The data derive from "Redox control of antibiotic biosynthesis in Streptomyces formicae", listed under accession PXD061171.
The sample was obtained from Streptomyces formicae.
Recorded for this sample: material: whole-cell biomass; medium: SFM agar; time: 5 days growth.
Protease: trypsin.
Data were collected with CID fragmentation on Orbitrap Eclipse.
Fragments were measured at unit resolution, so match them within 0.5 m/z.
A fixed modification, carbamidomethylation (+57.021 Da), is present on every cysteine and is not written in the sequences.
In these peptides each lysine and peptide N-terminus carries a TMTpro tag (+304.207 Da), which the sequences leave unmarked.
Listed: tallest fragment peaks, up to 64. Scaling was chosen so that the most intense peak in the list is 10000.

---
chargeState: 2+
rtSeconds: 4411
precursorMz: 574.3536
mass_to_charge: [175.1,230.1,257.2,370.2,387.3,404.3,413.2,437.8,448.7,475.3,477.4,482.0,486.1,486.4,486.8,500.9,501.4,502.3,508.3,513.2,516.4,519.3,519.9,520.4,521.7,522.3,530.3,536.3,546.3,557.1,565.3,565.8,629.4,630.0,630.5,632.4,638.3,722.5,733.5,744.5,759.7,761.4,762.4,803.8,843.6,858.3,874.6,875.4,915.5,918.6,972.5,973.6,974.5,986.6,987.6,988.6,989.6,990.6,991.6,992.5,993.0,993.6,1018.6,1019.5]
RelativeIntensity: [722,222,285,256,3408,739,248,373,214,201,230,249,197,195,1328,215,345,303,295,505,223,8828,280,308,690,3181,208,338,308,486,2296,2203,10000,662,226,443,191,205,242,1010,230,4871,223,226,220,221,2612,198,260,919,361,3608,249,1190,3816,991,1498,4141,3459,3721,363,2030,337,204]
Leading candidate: VDLELVR
Confidence in the match: 0.99
Modified residues: only the fixed ones | Formula: C45[13C]7H91N11[15N]2O15 | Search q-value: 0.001 | Observed mass: 1146.693 Da | Order not shown by the fragments: none
Explained peaks:
- y1, 175.1
- y3, 387.3
- y4, 516.4
- y5, 629.4
- y6, 744.5
- b1, 404.3
- b2, 519.3
- b3, 632.4
- b4, 761.4
- b5, 874.6
- b6, 973.6
- y2-NH3, 257.2
- y3-NH3, 370.2
- b2-H2O, 501.4
- a4, 733.5
- parent-H2O++, 565.3
- b4 M+1, 762.4
- b5 M+1, 875.4
- b6 M+1, 974.5